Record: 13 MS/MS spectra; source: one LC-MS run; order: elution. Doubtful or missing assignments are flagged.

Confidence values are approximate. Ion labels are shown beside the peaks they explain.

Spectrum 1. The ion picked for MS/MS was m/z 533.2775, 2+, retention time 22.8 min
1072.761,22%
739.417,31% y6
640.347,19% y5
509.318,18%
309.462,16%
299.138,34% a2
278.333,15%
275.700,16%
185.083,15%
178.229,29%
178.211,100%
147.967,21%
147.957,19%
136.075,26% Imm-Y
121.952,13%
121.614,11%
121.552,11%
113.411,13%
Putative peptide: YYVGHK[GG]GK (60%); alternatively YYVGHKGK[GG] (25%)
The doubt is over which residue is modified.

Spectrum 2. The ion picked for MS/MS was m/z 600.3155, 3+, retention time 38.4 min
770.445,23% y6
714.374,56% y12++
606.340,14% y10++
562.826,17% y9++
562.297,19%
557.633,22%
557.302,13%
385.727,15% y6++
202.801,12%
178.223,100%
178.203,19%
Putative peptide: [Acetyl]-SK[GG]SESPKEPEQLRK (90%)
Bond coverage: 4 of 13

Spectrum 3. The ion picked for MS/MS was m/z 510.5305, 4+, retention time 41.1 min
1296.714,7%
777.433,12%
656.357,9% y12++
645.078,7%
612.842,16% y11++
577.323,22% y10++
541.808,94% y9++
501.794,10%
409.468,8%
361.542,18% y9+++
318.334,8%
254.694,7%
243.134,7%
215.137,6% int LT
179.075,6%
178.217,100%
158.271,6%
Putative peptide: K[GG]PLTSSSAAPQRPISTQR (60%)

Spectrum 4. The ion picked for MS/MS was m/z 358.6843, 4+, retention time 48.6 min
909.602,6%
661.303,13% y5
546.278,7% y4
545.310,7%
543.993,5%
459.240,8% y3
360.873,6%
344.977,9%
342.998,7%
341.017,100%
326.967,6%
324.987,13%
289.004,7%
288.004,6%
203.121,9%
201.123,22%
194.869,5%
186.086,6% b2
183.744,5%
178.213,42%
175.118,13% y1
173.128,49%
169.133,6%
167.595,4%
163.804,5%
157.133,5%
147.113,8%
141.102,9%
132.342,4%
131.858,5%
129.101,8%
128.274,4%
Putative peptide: GQLK[GG]MVDSFHR (90%)
Bond coverage: 5 of 10

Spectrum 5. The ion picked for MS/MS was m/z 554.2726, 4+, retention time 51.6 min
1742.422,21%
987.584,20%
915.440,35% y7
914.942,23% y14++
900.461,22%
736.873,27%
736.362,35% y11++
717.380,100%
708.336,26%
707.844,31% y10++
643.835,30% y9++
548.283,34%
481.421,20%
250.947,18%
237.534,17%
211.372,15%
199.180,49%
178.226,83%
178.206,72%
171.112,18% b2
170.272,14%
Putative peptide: GLNTDELGQK[GG]EEAKNYYK (45%); alternatively GLNTDELGQKEEAK[GG]NYYK (45%)
The doubt is over which residue is modified.

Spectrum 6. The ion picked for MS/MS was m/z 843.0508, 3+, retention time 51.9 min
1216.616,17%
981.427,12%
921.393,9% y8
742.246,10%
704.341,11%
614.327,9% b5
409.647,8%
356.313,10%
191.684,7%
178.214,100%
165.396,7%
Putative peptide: SAK[GG]NVAAYTEQEEADSQGC[Carbamidomethyl]VQK (60%)

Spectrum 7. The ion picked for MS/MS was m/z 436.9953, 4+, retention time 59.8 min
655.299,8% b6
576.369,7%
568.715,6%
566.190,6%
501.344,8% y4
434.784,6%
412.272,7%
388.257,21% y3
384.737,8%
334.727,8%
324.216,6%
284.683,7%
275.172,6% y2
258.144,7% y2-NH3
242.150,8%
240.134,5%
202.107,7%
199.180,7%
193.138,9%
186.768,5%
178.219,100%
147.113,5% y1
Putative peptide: GPQKDELK[GG]SFILQK (60%); alternatively GPQK[GG]DELKSFILQK (30%)
The doubt is over which residue is modified.

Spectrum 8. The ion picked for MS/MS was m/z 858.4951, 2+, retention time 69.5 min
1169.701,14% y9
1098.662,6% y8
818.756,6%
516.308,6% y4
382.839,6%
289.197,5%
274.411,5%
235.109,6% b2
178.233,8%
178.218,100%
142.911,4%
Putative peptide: YAVNVALQK[GG]VQQLK (90%)
Bond coverage: 4 of 13

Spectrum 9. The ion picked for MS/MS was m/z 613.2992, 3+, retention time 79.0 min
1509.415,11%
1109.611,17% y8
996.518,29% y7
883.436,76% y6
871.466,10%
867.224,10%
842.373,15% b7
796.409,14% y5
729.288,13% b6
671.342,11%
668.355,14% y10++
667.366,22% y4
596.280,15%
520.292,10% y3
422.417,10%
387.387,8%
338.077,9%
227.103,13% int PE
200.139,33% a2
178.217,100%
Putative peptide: NLDC[Carbamidomethyl]PELISEFMK[GG]K (95%)
Bond coverage: 7 of 13

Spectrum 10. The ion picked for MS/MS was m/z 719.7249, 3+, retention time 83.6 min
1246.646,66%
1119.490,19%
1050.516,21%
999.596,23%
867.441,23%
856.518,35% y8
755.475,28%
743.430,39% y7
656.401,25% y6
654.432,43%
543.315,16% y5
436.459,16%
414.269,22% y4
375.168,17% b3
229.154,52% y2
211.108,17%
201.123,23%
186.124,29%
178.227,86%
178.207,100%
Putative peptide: C[Carbamidomethyl]TLAEK[GG]LGGSAVISLEGKPL (90%)
Bond coverage: 7 of 19

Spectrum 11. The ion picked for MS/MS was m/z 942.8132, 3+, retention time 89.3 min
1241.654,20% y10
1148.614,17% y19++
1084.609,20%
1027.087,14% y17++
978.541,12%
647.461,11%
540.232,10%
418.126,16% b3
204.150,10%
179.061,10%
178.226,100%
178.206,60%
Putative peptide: [Acetyl]-MDELQDVQLTEIKPLLNDK[GG]NGTR (60%)

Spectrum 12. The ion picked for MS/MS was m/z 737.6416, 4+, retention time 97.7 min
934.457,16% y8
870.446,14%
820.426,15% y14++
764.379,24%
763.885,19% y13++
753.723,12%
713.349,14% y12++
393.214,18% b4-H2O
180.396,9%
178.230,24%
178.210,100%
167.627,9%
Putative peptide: EPALLSK[GG]QDIVLTTYNILTHDYGTK (60%)

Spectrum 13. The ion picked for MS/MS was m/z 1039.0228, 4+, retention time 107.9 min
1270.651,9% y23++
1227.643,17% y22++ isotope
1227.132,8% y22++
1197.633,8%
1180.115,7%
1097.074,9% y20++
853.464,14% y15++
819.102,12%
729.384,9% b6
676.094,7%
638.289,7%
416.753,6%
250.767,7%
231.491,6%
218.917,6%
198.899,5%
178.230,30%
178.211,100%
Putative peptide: NSVK[GG]SVPVSAGGEGETSPYSLEASPLGQLMNMLSHPVIR (60%)

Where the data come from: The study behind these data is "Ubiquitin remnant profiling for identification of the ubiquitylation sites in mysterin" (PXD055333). Biological source: Homo sapiens. The protein sample was treated with trypsin for digestion. Spectra were acquired by HCD fragmentation; the instrument was Orbitrap Fusion Lumos.